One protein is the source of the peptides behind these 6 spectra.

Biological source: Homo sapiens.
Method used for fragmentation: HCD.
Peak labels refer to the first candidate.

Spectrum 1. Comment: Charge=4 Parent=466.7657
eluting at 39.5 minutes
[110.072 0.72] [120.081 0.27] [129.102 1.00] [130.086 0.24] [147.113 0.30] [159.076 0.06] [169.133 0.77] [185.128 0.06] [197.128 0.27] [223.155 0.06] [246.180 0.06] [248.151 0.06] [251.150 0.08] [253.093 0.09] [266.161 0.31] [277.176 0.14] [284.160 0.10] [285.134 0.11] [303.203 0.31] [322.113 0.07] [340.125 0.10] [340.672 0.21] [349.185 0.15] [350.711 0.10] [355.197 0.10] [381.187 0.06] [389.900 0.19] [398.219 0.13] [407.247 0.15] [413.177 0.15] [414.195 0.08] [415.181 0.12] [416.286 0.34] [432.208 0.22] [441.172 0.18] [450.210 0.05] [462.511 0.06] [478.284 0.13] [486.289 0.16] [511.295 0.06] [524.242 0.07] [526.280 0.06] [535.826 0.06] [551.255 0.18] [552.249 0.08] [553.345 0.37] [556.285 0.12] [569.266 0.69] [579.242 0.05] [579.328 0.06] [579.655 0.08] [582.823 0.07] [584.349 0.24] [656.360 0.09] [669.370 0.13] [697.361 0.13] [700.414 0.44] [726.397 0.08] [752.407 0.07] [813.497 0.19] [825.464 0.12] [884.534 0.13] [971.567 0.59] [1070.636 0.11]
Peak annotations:
y1: 147.113
y2: 246.180
y3: 303.203
y4: 416.286
y5: 553.345
y5^2: 277.176
y6: 700.414
y6^2: 350.711
y7: 813.497
y8: 884.534
y9: 971.567
y9^2: 486.289
y10: 1070.636
y10^2: 535.826
y11^2: 584.349
y11^3: 389.900
y13^3: 478.284
b4: 432.208
b5: 569.266
b5^2: 285.134
b6: 697.361
b6^2: 349.185
b10^2: 526.280
b11^2: 582.823
b12^2: 656.360
y1-H2O: 129.102
y1-NH3: 130.086
b4-H2O: 414.195
b4-NH3: 415.181
b5-H2O: 551.255
b6-NH3^2: 340.672
a6: 669.370
parent-NH3^4: 462.511
internal-SA: 159.076
internal-PV-CO: 169.133
internal-AL: 185.128
internal-PV: 197.128
internal-HI-CO: 223.155
internal-HI: 251.150
internal-DH: 253.093
internal-HK: 266.161
internal-PVS: 284.160
internal-SDH-H2O: 322.113
internal-SDH: 340.125
internal-PVSA: 355.197
internal-DHK: 381.187
internal-LFH: 398.219
internal-TSDH: 441.172
H immonium: 110.072
F immonium: 120.081
Peptide call: KTSDHKPVSALFHIGVK (confidence 0.99)

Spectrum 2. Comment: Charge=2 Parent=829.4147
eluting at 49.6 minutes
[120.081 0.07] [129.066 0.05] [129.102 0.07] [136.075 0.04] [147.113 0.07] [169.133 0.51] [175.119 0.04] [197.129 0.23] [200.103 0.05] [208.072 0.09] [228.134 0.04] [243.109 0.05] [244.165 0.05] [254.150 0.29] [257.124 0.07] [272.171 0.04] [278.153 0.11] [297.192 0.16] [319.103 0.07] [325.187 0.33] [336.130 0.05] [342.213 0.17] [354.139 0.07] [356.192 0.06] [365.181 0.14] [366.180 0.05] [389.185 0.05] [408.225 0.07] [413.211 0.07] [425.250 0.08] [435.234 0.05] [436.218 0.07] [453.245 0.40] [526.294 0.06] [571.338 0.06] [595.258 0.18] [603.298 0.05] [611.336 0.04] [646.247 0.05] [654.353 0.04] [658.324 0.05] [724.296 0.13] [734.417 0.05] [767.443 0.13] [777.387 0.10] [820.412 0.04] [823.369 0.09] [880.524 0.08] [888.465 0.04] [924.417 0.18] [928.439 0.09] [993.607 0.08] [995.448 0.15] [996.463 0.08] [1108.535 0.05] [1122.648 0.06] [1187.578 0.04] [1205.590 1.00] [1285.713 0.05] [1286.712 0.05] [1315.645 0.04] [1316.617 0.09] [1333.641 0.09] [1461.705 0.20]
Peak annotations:
y1: 147.113
y2: 278.153
y5: 595.258
y6: 724.296
y7: 823.369
y8: 924.417
y9: 995.448
y10: 1108.535
y11: 1205.590
y11^2: 603.298
y12: 1333.641
y14: 1461.705
b2: 197.129
b3: 254.150
b4: 325.187
b5: 453.245
b8: 734.417
y1-H2O: 129.102
y3-H2O: 389.185
y11-H2O: 1187.578
y12-H2O: 1315.645
y12-NH3: 1316.617
y12-H2O^2: 658.324
b5-H2O: 435.234
b5-NH3: 436.218
a2: 169.133
a4: 297.192
a5: 425.250
parent-H2O^2: 820.412
internal-GA: 129.066
internal-AQ: 200.103
internal-VGA: 228.134
internal-GAQ: 257.124
internal-VGAQ: 356.192
internal-PLATVE: 611.336
Peptide call: PVGAQPLATVEGMEMK (confidence 0.99)

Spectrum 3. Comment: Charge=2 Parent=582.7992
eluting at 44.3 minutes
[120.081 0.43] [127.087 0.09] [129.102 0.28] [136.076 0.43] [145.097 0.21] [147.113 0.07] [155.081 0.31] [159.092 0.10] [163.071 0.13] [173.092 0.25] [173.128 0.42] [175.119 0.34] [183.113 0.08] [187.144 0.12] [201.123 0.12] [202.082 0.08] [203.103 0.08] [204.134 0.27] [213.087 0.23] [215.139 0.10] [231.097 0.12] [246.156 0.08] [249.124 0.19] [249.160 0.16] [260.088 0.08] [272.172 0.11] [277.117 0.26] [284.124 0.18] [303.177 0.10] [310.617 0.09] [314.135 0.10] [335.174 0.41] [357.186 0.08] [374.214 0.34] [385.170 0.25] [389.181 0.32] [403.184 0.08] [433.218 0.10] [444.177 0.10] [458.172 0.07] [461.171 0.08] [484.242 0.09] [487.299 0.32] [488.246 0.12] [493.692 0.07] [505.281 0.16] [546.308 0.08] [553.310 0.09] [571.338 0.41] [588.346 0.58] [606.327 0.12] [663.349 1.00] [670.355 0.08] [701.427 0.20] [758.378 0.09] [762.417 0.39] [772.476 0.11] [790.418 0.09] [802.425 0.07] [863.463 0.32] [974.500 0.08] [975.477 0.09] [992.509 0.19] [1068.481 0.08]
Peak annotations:
y1: 147.113
y2: 204.134
y3: 335.174
y5: 505.281
y6: 606.327
y7: 663.349
y8: 762.417
y9: 863.463
y10: 992.509
b2: 173.092
b4: 403.184
y1-H2O: 129.102
y10-H2O: 974.500
y10-NH3: 975.477
b2-H2O: 155.081
b3-H2O: 284.124
b4-H2O: 385.170
b5-H2O: 484.242
a2: 145.097
Peptide call: ATETVGTGIMGK (confidence 0.99)

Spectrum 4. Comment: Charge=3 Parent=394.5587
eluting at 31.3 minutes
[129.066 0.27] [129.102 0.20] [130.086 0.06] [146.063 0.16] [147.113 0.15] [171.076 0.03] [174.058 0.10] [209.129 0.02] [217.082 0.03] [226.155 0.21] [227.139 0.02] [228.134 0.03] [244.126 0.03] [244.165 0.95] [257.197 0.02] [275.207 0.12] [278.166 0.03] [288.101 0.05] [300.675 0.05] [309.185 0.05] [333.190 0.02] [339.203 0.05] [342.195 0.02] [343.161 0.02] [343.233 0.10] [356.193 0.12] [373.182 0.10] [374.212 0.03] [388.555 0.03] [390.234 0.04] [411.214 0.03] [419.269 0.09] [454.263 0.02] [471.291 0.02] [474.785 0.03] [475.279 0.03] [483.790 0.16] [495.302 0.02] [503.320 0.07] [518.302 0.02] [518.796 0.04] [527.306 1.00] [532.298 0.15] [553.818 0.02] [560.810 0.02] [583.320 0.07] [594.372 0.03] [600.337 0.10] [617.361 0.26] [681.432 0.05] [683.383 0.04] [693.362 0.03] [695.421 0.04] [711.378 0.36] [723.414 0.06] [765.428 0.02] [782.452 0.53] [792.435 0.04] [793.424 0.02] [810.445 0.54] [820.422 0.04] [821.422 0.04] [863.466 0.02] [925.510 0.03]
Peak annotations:
y1: 147.113
y2: 244.165
y3: 343.233
y4: 471.291
y6: 681.432
y7^2: 419.269
y8^2: 483.790
y9^2: 527.306
b2: 129.066
b7: 711.378
b7^2: 356.193
y1-H2O: 129.102
y1-NH3: 130.086
y2-H2O: 226.155
y2-NH3: 227.139
y4-NH3: 454.263
y8-H2O^2: 474.785
y8-NH3^2: 475.279
y9-H2O^2: 518.302
y9-NH3^2: 518.796
y10-H2O^2: 553.818
b7-H2O: 693.362
b8-H2O: 821.422
b8-H2O^2: 411.214
a7: 683.383
parent-H2O^3: 388.555
internal-SE: 217.082
internal-QV: 228.134
internal-PLQ: 339.203
internal-SER: 373.182
internal-RPLQ: 495.302
Peptide call: GASERPLQVPK (confidence 0.99)

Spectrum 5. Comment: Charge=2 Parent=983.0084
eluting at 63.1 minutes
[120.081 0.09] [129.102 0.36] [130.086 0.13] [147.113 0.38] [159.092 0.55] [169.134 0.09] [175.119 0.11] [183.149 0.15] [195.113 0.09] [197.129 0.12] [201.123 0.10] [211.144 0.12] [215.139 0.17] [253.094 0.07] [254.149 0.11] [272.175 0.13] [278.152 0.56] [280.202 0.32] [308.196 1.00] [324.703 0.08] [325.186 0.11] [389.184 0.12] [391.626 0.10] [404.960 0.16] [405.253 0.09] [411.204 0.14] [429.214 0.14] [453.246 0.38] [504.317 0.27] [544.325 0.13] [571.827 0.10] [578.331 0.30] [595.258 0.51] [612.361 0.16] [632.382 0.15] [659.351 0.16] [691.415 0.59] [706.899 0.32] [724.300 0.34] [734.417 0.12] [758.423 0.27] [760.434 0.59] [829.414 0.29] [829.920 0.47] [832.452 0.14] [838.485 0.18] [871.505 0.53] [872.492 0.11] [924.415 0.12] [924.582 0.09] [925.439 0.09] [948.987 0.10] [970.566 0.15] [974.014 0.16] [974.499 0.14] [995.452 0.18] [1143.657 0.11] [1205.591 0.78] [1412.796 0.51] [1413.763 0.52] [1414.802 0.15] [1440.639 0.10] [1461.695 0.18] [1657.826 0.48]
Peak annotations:
y1: 147.113
y2: 278.152
y5: 595.258
y6: 724.300
y8: 924.415
y9: 995.452
y11: 1205.591
y14: 1461.695
y16: 1657.826
y16^2: 829.414
b2: 195.113
b3: 308.196
b4: 405.253
b5: 504.317
b7: 632.382
b8: 760.434
b10: 970.566
y1-H2O: 129.102
y1-NH3: 130.086
y3-H2O: 389.184
a3: 280.202
parent-H2O^2: 974.014
parent-NH3^2: 974.499
internal-PV-CO: 169.134
internal-PL-CO: 183.149
internal-PV: 197.129
internal-TV: 201.123
internal-PL: 211.144
internal-PVG: 254.149
internal-PVGA: 325.186
internal-PVGAQ: 453.246
y16^2+i: 829.920
Peptide call: PPLPVGAQPLATVEGMEMK (confidence 0.99)

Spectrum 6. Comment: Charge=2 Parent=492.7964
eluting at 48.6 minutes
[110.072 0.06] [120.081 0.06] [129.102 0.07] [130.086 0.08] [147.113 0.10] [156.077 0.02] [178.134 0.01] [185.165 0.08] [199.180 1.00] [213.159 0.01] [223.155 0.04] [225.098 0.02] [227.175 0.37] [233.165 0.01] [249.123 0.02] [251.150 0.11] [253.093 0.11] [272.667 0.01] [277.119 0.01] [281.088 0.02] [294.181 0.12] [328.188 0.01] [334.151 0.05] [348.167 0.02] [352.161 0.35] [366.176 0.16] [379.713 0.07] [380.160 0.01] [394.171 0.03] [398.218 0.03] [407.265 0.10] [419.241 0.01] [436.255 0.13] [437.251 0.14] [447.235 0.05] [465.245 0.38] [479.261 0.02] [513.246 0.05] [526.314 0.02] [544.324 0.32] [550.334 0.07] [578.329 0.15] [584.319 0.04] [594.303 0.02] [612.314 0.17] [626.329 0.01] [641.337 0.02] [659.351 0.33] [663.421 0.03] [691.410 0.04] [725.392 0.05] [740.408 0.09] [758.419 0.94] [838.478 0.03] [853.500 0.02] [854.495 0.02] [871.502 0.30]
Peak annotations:
y1: 147.113
y2: 294.181
y3: 407.265
y4: 544.324
y4^2: 272.667
y5: 659.351
y6: 758.419
y6^2: 379.713
y7: 871.502
y7^2: 436.255
b2: 227.175
b5: 578.329
b6: 691.410
b7: 838.478
y1-H2O: 129.102
y1-NH3: 130.086
y4-H2O: 526.314
y5-H2O: 641.337
y6-H2O: 740.408
y7-H2O: 853.500
a2: 199.180
a5: 550.334
a6: 663.421
internal-LV-CO: 185.165
internal-LV: 213.159
internal-HL-CO: 223.155
internal-DH-CO: 225.098
internal-HL: 251.150
internal-DH: 253.093
internal-LVD: 328.188
internal-VDH: 352.161
internal-DHL: 366.176
internal-HLF: 398.218
internal-LVDH: 465.245
internal-DHLF: 513.246
H immonium: 110.072
F immonium: 120.081
Peptide call: LLVDHLFK (confidence 0.99)

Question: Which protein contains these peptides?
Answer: Inositol polyphosphate 5-phosphatase OCRL (OCRL, Q01968).

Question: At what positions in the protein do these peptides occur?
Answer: PPLPVGAQPLATVEGMEMK (3-21), PVGAQPLATVEGMEMK (6-21), ATETVGTGIMGK (340-351), KTSDHKPVSALFHIGVK (520-536), GASERPLQVPK (726-736), LLVDHLFK (740-747).

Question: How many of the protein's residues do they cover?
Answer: 67 of 901 amino acid residues (7%).